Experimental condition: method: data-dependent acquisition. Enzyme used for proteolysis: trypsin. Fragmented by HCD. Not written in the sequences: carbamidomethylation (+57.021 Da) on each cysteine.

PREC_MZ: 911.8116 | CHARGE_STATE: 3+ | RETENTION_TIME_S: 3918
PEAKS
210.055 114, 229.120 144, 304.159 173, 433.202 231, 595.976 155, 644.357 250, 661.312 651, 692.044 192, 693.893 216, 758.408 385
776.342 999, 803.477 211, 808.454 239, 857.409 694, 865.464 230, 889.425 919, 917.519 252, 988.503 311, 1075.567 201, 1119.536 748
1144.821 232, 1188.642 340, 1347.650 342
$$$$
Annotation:
- internal VE, 229.120
- y2, 304.159
- y3, 433.202
- b12 2+, 644.357
- y5, 661.312
- b13 2+, 693.893
- b14 2+, 758.408
- y6, 776.342
- b7, 803.477
- y7, 889.425
- b8, 917.519
- y8, 988.503
- y9, 1119.536
- b11, 1188.642
- y11, 1347.650
Peptide call: IHPSK(+42.01)VVNVGDVVEVMVLDIDEER
Conf.: 0.65
Not ruled out: (+42.01)-IHPSKVVNVGDVVEVMVLDIDEER [0.30]